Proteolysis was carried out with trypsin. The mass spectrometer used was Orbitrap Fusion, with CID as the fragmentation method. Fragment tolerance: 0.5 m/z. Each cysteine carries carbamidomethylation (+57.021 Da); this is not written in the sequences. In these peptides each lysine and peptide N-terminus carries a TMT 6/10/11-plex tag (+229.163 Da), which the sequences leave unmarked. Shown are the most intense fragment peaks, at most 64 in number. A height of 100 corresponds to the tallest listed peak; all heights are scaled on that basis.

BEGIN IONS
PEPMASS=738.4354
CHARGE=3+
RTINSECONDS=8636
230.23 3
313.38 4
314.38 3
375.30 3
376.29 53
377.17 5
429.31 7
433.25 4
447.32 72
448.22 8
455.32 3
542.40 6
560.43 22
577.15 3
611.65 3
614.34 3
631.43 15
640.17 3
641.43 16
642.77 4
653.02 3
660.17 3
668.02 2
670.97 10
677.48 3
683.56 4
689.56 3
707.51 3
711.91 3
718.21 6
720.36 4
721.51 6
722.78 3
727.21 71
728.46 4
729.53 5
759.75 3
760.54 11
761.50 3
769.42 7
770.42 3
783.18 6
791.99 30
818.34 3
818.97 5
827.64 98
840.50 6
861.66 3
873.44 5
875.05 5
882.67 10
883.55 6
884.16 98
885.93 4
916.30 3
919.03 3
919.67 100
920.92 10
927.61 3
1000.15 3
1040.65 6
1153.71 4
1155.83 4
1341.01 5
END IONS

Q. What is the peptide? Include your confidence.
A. LQAVQASIDGQLEALAK (very high)

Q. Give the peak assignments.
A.
y1+	376.29
y1+ M+1	377.17
y2-H2O+	429.31
y2+	447.32
y2+ M+1	448.22
y3+	560.43
y4+	631.43
b4+	641.43
b11++	670.97
b12++	727.21
y5+	760.54
y5+ M+1	761.50
b5+	769.42
b5+ M+1	770.42
b13++	791.99
b14++	827.64
b6+	840.50
b15-H2O++	875.05
b15++	884.16
b16++	919.67
b7+	927.61
b8+	1040.65

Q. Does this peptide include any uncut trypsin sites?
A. Zero.

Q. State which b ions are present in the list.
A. b4, b5, b6, b7, b8, b11, b12, b13, b14, b15 and b16.

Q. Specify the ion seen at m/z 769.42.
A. m/z 769.42 corresponds to b5+, i.e. the first 5 residues (LQAVQ), charge 1+.